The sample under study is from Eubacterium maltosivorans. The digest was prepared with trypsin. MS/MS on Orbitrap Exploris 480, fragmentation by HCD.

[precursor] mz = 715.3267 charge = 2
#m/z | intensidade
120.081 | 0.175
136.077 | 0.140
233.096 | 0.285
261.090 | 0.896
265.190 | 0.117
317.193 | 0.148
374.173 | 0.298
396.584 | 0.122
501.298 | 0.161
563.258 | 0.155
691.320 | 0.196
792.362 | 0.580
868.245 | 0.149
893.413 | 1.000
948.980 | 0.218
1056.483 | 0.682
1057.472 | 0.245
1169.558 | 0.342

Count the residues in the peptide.
The peptide has 12 residues.

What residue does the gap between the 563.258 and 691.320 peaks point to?
Taking the difference yields 128.062, in agreement with glutamine (Q), residue mass 128.059.

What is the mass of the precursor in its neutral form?
In daltons, 1428.639, from (m/z − 1.00728) × 2.

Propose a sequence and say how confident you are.
MELYTTQMDAAR
ID confidence: confident, 99%

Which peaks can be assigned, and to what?
y8+ 893.413, b2+ 261.090, y9+ 1056.483, y7+ 792.362, y10+ 1169.558, b3+ 374.173, a2+ 233.096, y6+ 691.320, y5+ 563.258, y3+ 317.193, Imm-Y 136.077